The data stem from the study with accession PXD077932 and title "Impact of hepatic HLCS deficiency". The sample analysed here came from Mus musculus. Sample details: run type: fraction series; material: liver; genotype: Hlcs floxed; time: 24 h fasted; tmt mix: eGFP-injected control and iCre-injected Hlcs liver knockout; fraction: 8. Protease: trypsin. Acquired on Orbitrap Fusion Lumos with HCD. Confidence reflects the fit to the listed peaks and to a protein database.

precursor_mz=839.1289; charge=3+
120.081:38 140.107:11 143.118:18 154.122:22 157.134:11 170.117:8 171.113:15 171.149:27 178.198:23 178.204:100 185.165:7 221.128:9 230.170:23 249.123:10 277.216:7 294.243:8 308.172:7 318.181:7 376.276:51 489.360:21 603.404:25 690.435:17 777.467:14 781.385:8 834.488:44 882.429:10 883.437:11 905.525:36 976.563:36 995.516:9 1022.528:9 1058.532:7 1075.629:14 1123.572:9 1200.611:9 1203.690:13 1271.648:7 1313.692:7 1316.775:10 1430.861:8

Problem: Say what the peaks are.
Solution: {"y1 +K[TMT6plex]": 376.276, "y2 +L": 489.360, "y3 +N": 603.404, "y4 +S": 690.435, "y5 +S": 777.467, "y6 +G": 834.488, "y7 +A": 905.525, "y8 +A": 976.563, "y9 +V": 1075.629, "y10 +Q": 1203.690, "y11 +I": 1316.775, "b2 +VA": 171.113, "b3 +F": 318.181, "a2": 143.118, "FT-CO internal": 221.128, "FT internal": 249.123, "GHL internal": 308.172, "imm. F": 120.081, "tag ion": 230.170}

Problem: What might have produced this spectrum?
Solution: VAFTGSTEVGHLIQVAAGSSNLK[TMT6plex], 0.99

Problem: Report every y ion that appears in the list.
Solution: y1, y2, y3, y4, y5, y6, y7, y8, y9, y10 and y11.

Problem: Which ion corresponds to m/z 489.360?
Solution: That peak, m/z 489.360, is y2: the last 2 residues (LK), charge 1+.

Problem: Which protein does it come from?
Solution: Aldehyde dehydrogenase, mitochondrial (Aldh2, P47738), residues 260 to 282.